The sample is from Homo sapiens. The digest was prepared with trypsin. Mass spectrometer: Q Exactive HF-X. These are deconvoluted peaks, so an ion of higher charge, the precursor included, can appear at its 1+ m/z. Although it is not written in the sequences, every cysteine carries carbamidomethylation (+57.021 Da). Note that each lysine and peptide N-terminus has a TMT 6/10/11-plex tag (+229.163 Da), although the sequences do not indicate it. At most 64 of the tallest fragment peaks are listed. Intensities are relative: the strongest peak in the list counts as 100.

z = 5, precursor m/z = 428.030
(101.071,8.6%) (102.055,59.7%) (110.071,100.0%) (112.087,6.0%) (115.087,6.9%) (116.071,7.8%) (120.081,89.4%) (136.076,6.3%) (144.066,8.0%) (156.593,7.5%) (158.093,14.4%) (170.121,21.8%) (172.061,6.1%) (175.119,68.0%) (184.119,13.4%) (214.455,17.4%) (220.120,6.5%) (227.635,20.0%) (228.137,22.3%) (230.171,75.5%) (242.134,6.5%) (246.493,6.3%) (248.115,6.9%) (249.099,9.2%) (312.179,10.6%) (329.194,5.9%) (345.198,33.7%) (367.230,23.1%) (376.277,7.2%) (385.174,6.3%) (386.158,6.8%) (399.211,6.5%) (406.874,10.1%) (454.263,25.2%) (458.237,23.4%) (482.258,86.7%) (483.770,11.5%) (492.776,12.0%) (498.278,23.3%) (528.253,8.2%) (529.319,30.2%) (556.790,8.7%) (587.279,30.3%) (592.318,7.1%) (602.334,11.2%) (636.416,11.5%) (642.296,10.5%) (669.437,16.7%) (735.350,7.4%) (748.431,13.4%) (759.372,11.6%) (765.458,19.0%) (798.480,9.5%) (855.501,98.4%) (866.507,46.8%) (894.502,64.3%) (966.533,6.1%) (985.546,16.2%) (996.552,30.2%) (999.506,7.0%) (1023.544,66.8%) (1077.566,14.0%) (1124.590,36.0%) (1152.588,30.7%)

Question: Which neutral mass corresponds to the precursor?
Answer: 2135.114 Da, from (m/z − 1.00728) × 5.

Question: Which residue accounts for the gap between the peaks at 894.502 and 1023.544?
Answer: The gap equals 129.042 and corresponds to glutamate (E), which has a residue mass of 129.043.

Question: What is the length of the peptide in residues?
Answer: Length: 13 residues.

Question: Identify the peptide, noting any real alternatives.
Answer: HLREEEEEGEKHR
Chance of being right: 99%
Runners-up: nothing close

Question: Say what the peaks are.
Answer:
  102.055 immonium E
  110.071 immonium H
  112.087 immonium R-NH3
  156.593 y2(2+)
  158.093 y1-NH3
  175.119 y1
  184.119 b1(2+)
  230.171 whole tag
  312.179 y2
  367.230 b1
  483.770 y6-H2O(2+)
  492.776 y6(2+)
  636.416 b3
  669.437 y3
  748.431 b4-NH3
  765.458 b4
  798.480 y4
  855.501 y5
  866.507 a5
  894.502 b5
  966.533 y6-H2O
  1023.544 b6
  1124.590 a7
  1152.588 b7

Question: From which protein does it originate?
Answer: Coiled-coil domain-containing protein 12 (CCDC12, Q8WUD4), residues 43 to 55.

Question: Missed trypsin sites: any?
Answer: The count is 2, after R3 and K11.

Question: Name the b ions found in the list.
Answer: b1, b3, b4, b5, b6 and b7.